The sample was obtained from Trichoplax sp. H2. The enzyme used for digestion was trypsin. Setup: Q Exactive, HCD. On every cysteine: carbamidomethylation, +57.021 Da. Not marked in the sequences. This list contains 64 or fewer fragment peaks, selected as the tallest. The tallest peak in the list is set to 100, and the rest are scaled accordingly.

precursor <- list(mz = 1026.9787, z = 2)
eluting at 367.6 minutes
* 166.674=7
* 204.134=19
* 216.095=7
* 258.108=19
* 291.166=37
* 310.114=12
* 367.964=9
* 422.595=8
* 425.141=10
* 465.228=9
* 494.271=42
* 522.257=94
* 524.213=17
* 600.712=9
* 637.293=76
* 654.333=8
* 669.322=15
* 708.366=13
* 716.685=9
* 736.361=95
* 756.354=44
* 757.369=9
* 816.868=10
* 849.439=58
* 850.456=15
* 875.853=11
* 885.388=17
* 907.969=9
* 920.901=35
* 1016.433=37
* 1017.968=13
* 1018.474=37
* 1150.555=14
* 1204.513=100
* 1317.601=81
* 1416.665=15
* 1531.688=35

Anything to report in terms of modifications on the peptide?
No modifications to list.

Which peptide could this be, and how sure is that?
IVDGHDVISTMESFGSSSGK
Posterior probability: 99%

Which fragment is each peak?
y2+ 204.134 | y3+ 291.166 | y5+ 465.228 | y7+ 669.322 | y8+ 756.354 | y9+ 885.388 | y10+ 1016.433 | y12+ 1204.513 | y13+ 1317.601 | y14+ 1416.665 | y18++ 920.901 | b6+ 637.293 | b7+ 736.361 | b8+ 849.439 | b11-H2O+ 1150.555 | a7+ 708.366 | precursor-H2O++ 1017.968 | precursor-NH3++ 1018.474 | DGH internal 310.114 | DGHD internal 425.141

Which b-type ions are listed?
b6, b7 and b8.

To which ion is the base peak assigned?
m/z 1204.513 is assigned as y12+, that is, the last 12 residues (STMESFGSSSGK), charge 1+.